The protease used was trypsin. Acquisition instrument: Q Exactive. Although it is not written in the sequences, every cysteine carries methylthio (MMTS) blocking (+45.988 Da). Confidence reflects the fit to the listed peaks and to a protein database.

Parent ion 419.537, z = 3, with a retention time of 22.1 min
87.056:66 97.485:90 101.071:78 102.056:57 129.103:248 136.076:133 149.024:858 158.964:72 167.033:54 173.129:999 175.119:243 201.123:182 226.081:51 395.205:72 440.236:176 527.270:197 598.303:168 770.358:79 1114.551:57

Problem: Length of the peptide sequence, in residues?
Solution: Number of residues: 13.

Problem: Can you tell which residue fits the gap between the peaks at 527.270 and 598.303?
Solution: The spacing of 71.033 matches alanine (A), whose residue mass is 71.037.

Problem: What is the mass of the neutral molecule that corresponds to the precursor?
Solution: From (m/z − 1.00728) × 3 we get 1255.589 Da.

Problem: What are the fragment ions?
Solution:
175.119 y1
440.236 y4
527.270 y5
598.303 y6
770.358 y8
201.123 b2
173.129 a2
87.056 N immonium

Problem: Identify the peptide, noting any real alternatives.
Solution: TVATNGDASGAHR [secure]

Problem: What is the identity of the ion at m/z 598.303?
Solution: What appears at m/z 598.303 is y6, namely the last 6 residues (ASGAHR), charge 1+.